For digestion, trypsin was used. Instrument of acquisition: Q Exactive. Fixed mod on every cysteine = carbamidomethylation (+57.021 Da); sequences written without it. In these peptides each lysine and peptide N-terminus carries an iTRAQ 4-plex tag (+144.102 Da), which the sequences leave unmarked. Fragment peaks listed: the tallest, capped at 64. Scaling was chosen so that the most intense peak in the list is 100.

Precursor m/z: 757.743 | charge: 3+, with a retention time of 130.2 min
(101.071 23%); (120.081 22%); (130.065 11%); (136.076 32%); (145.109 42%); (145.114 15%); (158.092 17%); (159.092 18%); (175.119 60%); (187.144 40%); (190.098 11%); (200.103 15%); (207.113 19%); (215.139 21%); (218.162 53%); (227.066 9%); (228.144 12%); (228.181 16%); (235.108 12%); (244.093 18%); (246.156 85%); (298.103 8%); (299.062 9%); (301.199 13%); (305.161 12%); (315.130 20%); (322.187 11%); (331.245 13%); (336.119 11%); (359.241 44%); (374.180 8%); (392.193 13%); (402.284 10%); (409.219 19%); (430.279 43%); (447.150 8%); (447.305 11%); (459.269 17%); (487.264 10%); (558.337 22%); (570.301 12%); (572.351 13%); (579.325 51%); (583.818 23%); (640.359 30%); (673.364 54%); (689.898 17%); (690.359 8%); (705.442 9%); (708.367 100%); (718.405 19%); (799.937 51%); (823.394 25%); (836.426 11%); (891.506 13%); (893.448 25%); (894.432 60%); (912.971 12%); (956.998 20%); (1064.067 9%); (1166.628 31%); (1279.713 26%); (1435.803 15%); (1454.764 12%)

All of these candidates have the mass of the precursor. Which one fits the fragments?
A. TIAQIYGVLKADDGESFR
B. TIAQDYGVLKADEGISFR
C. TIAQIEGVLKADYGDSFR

Candidate B.

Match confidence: firm, 99%
Peaks accounted for: y1 = 175.12; y2 = 322.19; y3 = 409.22; y5 = 579.33; y6 = 708.37; y7 = 823.39; y8 = 894.43; y9 = 1166.63; y9(2+) = 583.82; y10 = 1279.71; y10(2+) = 640.36; y11(2+) = 689.90; y12 = 1435.80; y12(2+) = 718.41; y13(2+) = 799.94; y16(2+) = 957.00; b1 = 246.16; b2 = 359.24; b3 = 430.28; b4 = 558.34; b5 = 673.36; b6 = 836.43; b7 = 893.45; y1-NH3 = 158.09; y2-NH3 = 305.16; y3-NH3 = 392.19; y6-H2O = 690.36; y15-NH3(2+) = 912.97; a1 = 218.16; a2 = 331.25; a3 = 402.28; int. AQ = 200.10; int. SF-CO = 207.11; int. SF = 235.11; int. QD = 244.09; int. AQD = 315.13; int. DYG = 336.12; int. KAD = 459.27; int. LKAD = 572.35; immonium Q = 101.07; immonium F = 120.08; immonium Y = 136.08; tag ion = 145.11